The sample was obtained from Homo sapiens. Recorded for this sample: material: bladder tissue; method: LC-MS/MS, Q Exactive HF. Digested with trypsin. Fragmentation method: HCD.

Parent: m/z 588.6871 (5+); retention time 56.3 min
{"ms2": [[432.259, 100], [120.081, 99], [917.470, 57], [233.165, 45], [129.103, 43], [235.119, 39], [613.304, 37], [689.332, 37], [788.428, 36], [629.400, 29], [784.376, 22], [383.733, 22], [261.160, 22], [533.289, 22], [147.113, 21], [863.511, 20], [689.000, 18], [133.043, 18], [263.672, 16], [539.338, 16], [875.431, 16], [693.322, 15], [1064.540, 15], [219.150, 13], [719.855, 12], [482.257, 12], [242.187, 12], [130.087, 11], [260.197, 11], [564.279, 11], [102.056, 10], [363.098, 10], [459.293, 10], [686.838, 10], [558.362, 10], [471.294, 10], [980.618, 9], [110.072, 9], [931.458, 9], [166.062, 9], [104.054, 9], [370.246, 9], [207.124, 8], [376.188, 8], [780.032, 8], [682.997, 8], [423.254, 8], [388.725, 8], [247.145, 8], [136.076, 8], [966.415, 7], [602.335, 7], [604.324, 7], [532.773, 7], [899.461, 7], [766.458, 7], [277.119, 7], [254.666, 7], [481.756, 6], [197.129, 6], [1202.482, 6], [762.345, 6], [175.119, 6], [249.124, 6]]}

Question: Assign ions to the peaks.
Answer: 102.056: immonium E, 104.054: immonium M, 110.072: immonium H, 120.081: immonium F, 129.103: y1-H2O, 130.087: y1-NH3, 133.043: immonium C(cam), 147.113: y1, 207.124: int(PH-CO), 235.119: int(PH), 242.187: b2, 249.124: int(EF-CO), 260.197: y2, 277.119: int(EF), 363.098: int(C[+57.0215]SD), 370.246: b3, 383.733: y8++, 432.259: y9++, 459.293: y5, 471.294: b4, 533.289: y11++, 558.362: y6, 564.279: int(PHSLE), 602.335: b5, 613.304: y12++, 629.400: y7, 686.838: y13++, 689.000: y19+++, 689.332: y19+++ isotope, 693.322: int(PHSLEE), 719.855: b13++, 766.458: y8, 780.032: y22+++, 784.376: b14++, 863.511: y9, 875.431: b8

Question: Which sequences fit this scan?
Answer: LKQTMASDPHSLEEFC[+57.0215]SDPHAVAGALK
Estimated probability: 0.99

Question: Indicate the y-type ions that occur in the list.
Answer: y1, y2, y5, y6, y7, y8, y9, y11, y12, y13, y19 and y22.

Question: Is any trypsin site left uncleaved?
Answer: After K2; 1 in total.

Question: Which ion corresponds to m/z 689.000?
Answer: The peak at m/z 689.000 is assigned to y19+++, which represents the last 19 residues (PHSLEEFCSDPHAVAGALK), charge 3+.

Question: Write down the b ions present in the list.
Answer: b2, b3, b4, b5, b8, b13 and b14.